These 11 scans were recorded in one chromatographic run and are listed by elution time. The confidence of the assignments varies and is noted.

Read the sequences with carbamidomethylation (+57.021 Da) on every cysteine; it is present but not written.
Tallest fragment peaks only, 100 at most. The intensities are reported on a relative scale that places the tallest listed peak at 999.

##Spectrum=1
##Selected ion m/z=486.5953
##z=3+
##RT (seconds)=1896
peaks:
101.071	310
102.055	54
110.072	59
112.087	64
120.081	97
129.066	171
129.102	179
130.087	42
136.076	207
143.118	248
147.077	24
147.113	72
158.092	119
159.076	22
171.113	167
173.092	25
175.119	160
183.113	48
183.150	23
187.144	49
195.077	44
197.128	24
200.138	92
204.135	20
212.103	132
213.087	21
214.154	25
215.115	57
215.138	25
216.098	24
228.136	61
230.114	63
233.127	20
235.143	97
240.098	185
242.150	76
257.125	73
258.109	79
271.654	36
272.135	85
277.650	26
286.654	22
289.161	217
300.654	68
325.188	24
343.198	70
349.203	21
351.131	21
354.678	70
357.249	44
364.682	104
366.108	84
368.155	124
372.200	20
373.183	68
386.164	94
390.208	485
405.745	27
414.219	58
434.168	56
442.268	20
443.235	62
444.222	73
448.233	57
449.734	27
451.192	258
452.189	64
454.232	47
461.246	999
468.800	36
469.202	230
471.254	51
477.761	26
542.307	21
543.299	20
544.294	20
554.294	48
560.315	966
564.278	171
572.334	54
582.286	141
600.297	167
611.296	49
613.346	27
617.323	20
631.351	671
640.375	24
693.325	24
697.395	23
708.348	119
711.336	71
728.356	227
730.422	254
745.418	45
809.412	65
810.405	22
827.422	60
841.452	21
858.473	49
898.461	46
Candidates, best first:
* EQQTLQVAVATGGR, 99%
Fragment matches:
mz,ion
175.119,y1
289.161,y3
390.208,y4
461.246,y5
560.315,y6
631.351,y7
730.422,y8
858.473,y9
258.109,b2
386.164,b3
600.297,b5
728.356,b6
827.422,b7
898.461,b8
158.092,y1-17
215.115,y2-17
272.135,y3-17
372.200,y4-18
373.183,y4-17
443.235,y5-18
444.222,y5-17
542.307,y6-18
271.654,y6-18^2+
613.346,y7-18
841.452,y9-17
240.098,b2-18
368.155,b3-18
469.202,b4-18
582.286,b5-18
711.336,b6-17
809.412,b7-18
810.405,b7-17
102.055,a1
230.114,a2
143.118,internal VA-28
159.076,internal TG
171.113,internal VA
173.092,internal AT
187.144,internal TL-28
197.128,internal TL-18
200.138,internal QV-28
214.154,internal LQ-28
215.138,internal TL
216.098,internal TGG
228.136,internal QV
242.150,internal LQ
257.125,internal QQ
325.188,internal QTL-18
343.198,internal QTL
442.268,internal TLQV
471.254,internal QQTL
101.071,imm Q
112.087,imm R-17

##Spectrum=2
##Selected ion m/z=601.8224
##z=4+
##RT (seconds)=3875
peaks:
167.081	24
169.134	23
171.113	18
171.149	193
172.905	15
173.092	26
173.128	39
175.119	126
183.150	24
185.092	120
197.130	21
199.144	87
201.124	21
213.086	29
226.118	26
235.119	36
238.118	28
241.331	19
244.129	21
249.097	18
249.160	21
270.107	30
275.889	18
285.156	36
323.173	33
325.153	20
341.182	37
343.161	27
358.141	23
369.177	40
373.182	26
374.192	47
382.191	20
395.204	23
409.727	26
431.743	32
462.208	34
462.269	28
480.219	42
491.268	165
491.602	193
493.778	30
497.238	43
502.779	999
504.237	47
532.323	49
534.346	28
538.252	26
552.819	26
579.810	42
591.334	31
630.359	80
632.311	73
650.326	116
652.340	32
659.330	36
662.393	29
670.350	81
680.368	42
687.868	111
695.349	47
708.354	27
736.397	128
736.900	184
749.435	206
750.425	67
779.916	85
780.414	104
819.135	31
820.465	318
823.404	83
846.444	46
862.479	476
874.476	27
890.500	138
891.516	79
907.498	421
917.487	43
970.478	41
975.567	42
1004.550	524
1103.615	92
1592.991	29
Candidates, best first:
* GIPHSASPVSPDGVQIPLKEYGR, 99%
Fragment matches:
mz,ion
175.119,y1
395.204,y3
652.340,y5
862.479,y7
431.743,y7^2+
975.567,y8
1103.615,y9
630.359,y11^2+
687.868,y12^2+
736.397,y13^2+
491.268,y13^3+
779.916,y14^2+
171.113,b2
650.326,b7
374.192,b8^2+
846.444,b9
632.311,b7-18
270.107,internal PDG
285.156,internal GVQ
343.161,internal SASP
369.177,internal PDGV
480.219,internal PHSAS
497.238,internal PDGVQ
491.602,y13^3+ iso1
736.900,y13^2+ iso1
780.414,y14^2+ iso1

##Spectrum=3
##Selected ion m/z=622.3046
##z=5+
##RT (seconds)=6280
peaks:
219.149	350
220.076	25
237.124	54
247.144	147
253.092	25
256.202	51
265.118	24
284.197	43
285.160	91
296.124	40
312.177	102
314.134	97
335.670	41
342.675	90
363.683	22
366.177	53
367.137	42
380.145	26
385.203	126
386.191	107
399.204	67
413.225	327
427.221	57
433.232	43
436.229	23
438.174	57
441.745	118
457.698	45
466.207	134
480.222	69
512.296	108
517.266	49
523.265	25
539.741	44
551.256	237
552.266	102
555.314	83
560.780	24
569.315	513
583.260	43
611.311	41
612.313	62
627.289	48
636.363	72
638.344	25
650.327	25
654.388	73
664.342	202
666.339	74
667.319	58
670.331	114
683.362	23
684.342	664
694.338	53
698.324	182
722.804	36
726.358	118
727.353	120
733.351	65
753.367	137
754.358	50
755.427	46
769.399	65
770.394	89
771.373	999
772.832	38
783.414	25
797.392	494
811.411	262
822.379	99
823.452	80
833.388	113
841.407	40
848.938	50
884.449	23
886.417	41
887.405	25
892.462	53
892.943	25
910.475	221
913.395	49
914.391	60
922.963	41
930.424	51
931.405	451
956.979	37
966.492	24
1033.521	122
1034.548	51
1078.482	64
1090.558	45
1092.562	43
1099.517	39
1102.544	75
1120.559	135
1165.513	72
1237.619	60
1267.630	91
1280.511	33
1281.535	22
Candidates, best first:
* VFLDHNALPDTLKVTYDSFCSN[Deamidated]GVTHR, 99%
Fragment matches:
mz,ion
312.177,y2
413.225,y3
512.296,y4
569.315,y5
285.160,y5^2+
684.342,y6
342.675,y6^2+
771.373,y7
386.191,y7^2+
931.405,y8
466.207,y8^2+
1078.482,y9
539.741,y9^2+
1165.513,y10
583.260,y10^2+
1280.511,y11
772.832,y13^2+
886.417,y15^2+
1099.517,y19^2+
733.351,y19^3+
247.144,b2
612.313,b5
726.358,b6
363.683,b6^2+
797.392,b7
399.204,b7^2+
910.475,b8
666.339,y6-18
667.319,y6-17
753.367,y7-18
754.358,y7-17
913.395,y8-18
914.391,y8-17
457.698,y8-17^2+
892.462,b8-18
219.149,a2
769.399,a7
237.124,internal TY-28
253.092,internal DH
265.118,internal TY
296.124,internal PDT-18
314.134,internal PDT
366.177,internal LDH
367.137,internal DHN
380.145,internal TYD
427.221,internal LPDT
436.229,internal HNAL
438.174,internal DHNA
480.222,internal LDHN
555.314,internal PDTLK

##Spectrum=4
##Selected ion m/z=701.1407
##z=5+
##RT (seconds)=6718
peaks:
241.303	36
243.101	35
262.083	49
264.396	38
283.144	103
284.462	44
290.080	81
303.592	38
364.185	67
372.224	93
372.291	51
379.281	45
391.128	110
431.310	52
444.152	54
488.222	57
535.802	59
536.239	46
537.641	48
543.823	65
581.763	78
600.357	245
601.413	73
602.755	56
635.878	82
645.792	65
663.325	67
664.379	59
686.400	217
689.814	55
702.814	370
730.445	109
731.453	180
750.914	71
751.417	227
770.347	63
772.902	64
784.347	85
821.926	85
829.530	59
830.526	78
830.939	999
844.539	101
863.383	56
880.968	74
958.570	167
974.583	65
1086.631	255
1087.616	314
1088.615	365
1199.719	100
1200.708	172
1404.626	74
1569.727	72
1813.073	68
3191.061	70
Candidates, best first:
* SSPSFSSLHYQDAGNYVCETALQEVEGLKKR picked at isotope +1, 80%
Fragment matches:
mz,ion
431.310,y3
601.413,y5
730.445,y6
829.530,y7
958.570,y8
1086.631,y9
543.823,y9^2+
1199.719,y10
600.357,y10^2+
635.878,y11^2+
686.400,y12^2+
750.914,y13^2+
830.939,y14^2+
821.926,y14-18^2+
488.222,b5-18
290.080,internal CE
391.128,internal CET
731.453,y6 iso1
751.417,y13^2+ iso1
830.526,y7 iso1

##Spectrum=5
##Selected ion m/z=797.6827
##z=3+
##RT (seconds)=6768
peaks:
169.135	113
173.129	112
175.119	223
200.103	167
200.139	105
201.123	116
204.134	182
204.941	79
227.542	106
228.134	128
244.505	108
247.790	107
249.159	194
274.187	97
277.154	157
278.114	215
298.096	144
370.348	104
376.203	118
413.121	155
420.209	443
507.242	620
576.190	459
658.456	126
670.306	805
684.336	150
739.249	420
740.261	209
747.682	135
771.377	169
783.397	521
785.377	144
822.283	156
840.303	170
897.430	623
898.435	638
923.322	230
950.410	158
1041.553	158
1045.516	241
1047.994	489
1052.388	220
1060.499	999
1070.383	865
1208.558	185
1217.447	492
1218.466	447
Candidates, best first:
* CHDYYTTEFLYNLYSSEGK picked at isotope +1, 90%
Fragment matches:
mz,ion
204.134,y2
420.209,y4
507.242,y5
670.306,y6
783.397,y7
897.430,y8
1060.499,y9
298.096,b2
413.121,b3
576.190,b4
739.249,b5
840.303,b6
1070.383,b8
1217.447,b9
822.283,b6-18
923.322,b7-18
1052.388,b8-18
200.139,internal NL-28
228.134,internal NL
249.159,internal LY-28
277.154,internal LY
278.114,internal YN
898.435,y8 iso1

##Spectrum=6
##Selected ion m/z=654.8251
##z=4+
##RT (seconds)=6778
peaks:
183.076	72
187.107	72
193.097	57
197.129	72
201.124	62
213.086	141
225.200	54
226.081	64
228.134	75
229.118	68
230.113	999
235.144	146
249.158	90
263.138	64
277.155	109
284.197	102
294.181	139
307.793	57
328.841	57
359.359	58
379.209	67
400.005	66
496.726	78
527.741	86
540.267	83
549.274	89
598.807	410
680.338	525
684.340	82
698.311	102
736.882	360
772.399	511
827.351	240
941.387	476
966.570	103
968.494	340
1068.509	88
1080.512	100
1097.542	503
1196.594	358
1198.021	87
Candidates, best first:
* EAGSQKDENLALYVENQFREFK picked at isotope +1, 90%
Fragment matches:
mz,ion
294.181,y2
968.494,y7
1097.542,y8
549.274,y8^2+
1196.594,y9
598.807,y9^2+
680.338,y10^2+
736.882,y11^2+
772.399,y12^2+
277.155,y2-17
1080.512,y8-17
540.267,y8-18^2+
183.076,b2-18
698.311,b7-18
827.351,b8-18
941.387,b9-18
527.741,b10-18^2+
230.113,a3
201.124,internal VE-28
228.134,internal NL
229.118,internal VE
235.144,internal YV-28
263.138,internal YV

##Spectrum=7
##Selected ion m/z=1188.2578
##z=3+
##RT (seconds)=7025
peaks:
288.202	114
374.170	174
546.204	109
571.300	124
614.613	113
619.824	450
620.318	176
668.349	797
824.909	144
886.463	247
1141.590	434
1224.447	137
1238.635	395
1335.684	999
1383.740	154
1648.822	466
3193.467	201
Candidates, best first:
* QVVSVVQDEEVGLPFEASPESPPPASPDGVTEIR picked at isotope +1, 60%
Fragment matches:
mz,ion
288.202,y2
886.463,y8
1141.590,y11
571.300,y11^2+
1238.635,y12
619.824,y12^2+
1335.684,y13
668.349,y13^2+
1648.822,y16
824.909,y16^2+
374.170,internal PFE

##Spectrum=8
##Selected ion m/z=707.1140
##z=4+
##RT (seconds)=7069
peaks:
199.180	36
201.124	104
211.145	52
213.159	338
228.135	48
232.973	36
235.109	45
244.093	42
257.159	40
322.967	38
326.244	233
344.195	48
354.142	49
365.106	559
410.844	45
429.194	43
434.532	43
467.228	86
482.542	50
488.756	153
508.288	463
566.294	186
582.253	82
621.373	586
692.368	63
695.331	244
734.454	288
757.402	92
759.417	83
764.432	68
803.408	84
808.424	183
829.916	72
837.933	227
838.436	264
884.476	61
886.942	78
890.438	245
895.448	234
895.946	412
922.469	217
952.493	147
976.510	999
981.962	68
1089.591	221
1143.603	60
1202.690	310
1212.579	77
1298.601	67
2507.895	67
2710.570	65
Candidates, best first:
* LTHDVELNLDYERYNSQLLSFVR picked at isotope +1, 90%
Fragment matches:
mz,ion
508.288,y4
621.373,y5
734.454,y6
837.933,y13^2+
895.448,y14^2+
467.228,b4
566.294,b5
695.331,b6
808.424,b7
922.469,b8
981.962,b16^2+
257.159,y2-17
886.942,y14-17^2+
354.142,internal THD
838.436,y13^2+ iso1
895.946,y14^2+ iso1

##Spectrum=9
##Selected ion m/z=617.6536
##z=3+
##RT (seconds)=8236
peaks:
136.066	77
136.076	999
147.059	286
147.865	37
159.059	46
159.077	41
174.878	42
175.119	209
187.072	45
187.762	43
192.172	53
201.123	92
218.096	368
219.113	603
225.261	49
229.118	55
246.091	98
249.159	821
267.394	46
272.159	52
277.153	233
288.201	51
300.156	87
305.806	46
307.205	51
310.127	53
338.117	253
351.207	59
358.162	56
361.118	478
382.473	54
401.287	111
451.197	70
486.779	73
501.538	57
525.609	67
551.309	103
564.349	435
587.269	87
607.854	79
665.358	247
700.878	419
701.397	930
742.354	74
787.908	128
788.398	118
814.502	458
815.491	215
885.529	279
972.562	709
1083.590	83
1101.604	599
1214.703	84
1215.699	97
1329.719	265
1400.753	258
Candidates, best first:
* [Carbamyl]-IYMADLESALHYILR, 99%
Fragment matches:
mz,ion
175.119,y1
288.201,y2
401.287,y3
564.349,y4
701.397,y5
351.207,y5^2+
814.502,y6
885.529,y7
972.562,y8
486.779,y8^2+
1101.604,y9
551.309,y9^2+
1214.703,y10
607.854,y10^2+
1329.719,y11
665.358,y11^2+
1400.753,y12
700.878,y12^2+
451.197,b3
1083.590,y9-18
159.077,internal SA
187.072,internal AD
201.123,internal DL-28
229.118,internal DL
249.159,internal YI-28
272.159,internal SAL
277.153,internal YI
300.156,internal ADL
358.162,internal DLE
136.076,imm Y
1215.699,y10 iso1

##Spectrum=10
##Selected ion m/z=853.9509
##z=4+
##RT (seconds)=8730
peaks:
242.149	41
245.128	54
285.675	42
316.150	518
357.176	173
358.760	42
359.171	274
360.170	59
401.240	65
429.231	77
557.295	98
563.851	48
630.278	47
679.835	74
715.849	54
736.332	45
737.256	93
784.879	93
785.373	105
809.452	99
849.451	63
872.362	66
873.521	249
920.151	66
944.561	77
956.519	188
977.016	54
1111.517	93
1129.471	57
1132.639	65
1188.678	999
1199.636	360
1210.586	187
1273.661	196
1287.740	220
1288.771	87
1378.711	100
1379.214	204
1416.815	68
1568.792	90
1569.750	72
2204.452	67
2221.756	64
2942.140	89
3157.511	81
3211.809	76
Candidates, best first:
* SLDIQVPNFPADETKGFHQVPFAPIVFIER picked at isotope +1, 90%
Fragment matches:
mz,ion
873.521,y7
944.561,y8
1188.678,y10
1287.740,y11
1199.636,y21^2+
1378.711,y24^2+
316.150,b3
429.231,b4
557.295,b5
401.240,a4
849.451,precursor-17^4+
242.149,internal IQ
245.128,internal FP
357.176,internal DIQ
359.171,internal PNF
1379.214,y24^2+ iso1

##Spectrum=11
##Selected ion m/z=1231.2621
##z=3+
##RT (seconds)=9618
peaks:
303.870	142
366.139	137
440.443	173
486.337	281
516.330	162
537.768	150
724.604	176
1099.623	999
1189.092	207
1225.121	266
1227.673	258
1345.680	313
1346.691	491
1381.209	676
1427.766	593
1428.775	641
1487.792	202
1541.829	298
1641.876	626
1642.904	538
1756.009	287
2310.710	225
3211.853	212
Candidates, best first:
* TQDQDEN[Deamidated]VALEACEFWLTLAEQPICKDVLVR, 30%
* TQDQDENVALEACEFWLTLAEQPICKDVLVR picked at isotope +1, 20%
* TQ[Deamidated]DQDENVALEACEFWLTLAEQPICKDVLVR, 20%
* TQDQ[Deamidated]DENVALEACEFWLTLAEQPICKDVLVR, 15%
Fragment matches (best match):
mz,ion
486.337,y4
1099.623,y9
1227.673,y10
1427.766,y12
1641.876,y14
1189.092,y19^2+
1345.680,y22^2+
1381.209,y23^2+
1428.775,y12 iso1

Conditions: The sample material stems from Homo sapiens. Extracellular vesicles isolated from macrophage culture supernatants, digested and analysed by LC-MS/MS on a Q Exactive. Recorded for this sample: material: extracellular vesicles from monocyte-derived macrophages. Peptides were produced with trypsin as the protease. Fragmentation was carried out by HCD.